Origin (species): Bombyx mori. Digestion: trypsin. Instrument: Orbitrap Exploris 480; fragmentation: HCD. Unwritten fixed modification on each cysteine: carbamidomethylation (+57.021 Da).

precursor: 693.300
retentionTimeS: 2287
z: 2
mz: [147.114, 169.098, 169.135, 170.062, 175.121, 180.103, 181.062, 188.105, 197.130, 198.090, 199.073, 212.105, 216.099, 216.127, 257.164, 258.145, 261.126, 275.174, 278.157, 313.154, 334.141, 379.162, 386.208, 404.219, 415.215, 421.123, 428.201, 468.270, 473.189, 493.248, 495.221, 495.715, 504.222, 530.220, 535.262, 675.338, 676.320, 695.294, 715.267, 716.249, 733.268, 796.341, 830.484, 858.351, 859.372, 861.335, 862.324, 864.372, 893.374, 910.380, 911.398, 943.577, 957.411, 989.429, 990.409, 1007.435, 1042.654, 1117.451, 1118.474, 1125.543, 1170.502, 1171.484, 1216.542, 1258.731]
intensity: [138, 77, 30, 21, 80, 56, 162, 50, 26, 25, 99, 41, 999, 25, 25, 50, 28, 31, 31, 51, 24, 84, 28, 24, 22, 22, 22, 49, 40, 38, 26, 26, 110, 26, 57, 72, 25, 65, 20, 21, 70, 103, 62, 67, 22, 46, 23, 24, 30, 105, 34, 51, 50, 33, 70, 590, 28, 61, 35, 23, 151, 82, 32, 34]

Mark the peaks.
147.114,y1
275.174,y2
404.219,y3
535.262,y4
695.294,y5
796.341,y6
910.380,y7
1007.435,y8
504.222,y8++
1170.502,y9
216.099,b2
379.162,b3
257.164,y2-H2O
258.145,y2-NH3
386.208,y3-H2O
989.429,y8-H2O
990.409,y8-NH3
495.221,y8-H2O++
495.715,y8-NH3++
198.090,b2-H2O
199.073,b2-NH3
188.105,a2
212.105,internal-PN
261.126,internal-YP
313.154,internal-PNT
421.123,internal-CME
473.189,internal-PNTC
733.268,internal-PNTCME

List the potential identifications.
SQYPNTCMEQK
Posterior probability: 99%

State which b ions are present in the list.
b2 and b3.

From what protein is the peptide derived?
Uncharacterized protein (A0A8R2DLR8), residues 1400 to 1410.

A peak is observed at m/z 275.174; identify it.
m/z: 275.174 | Ion: y2 | Description: the last 2 residues (QK), charge 1+